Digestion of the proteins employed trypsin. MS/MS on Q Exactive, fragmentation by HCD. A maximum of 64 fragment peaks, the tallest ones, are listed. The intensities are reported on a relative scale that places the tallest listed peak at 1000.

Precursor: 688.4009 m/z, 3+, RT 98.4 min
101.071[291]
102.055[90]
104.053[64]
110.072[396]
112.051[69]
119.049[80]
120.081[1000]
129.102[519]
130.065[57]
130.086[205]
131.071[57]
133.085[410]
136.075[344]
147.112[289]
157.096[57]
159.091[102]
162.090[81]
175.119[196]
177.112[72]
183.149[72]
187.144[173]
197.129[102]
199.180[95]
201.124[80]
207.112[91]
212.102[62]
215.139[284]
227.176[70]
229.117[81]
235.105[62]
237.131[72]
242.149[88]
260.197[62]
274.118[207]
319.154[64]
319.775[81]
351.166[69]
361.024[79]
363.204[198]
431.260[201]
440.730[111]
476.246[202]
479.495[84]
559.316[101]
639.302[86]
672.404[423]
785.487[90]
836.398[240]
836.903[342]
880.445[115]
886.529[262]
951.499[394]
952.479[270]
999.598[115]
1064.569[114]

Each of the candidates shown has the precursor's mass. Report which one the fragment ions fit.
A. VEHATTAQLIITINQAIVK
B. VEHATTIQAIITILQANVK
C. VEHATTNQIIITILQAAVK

Answer: B

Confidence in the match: secure
Interpreted peaks:
101.071	imm(Q)
102.055	imm(E)
110.072	imm(H)
129.102	y1-H2O
130.086	y1-NH3
147.112	y1
201.124	a2
229.117	b2
431.260	y4
440.730	b8++
476.246	b9++
559.316	y5
639.302	b6
672.404	y6
785.487	y7
880.445	b8
886.529	y8
951.499	b9
1064.569	b10